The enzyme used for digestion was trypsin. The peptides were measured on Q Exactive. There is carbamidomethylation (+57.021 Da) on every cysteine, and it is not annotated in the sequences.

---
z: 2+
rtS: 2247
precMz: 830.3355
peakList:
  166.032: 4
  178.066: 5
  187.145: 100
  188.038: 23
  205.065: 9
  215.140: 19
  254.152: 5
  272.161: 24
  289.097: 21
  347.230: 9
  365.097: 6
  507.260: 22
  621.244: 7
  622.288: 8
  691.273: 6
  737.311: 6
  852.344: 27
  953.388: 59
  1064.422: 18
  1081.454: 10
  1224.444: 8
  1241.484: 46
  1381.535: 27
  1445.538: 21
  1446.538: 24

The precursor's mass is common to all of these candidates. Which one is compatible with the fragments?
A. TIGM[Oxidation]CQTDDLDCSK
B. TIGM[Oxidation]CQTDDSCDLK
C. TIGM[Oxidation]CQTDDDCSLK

TIGM[Oxidation]CQTDDDCSLK (C).

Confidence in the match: 99%
Annotated peaks: {"a2": 187.145, "y8": 953.388, "y10": 1241.484, "y12-CH4SO": 1381.535, "y7": 852.344, "y12 iso1": 1446.538, "b3": 272.161, "y4": 507.260, "y12": 1445.538, "internal CQ": 289.097, "b2": 215.140, "y9-NH3": 1064.422, "y9": 1081.454, "internal GM[Oxidation]": 205.065, "y3": 347.230, "y5": 622.288, "y10-NH3": 1224.444, "y10++": 621.244, "y6": 737.311, "internal GM[Oxidation]C": 365.097, "b3-H2O": 254.152}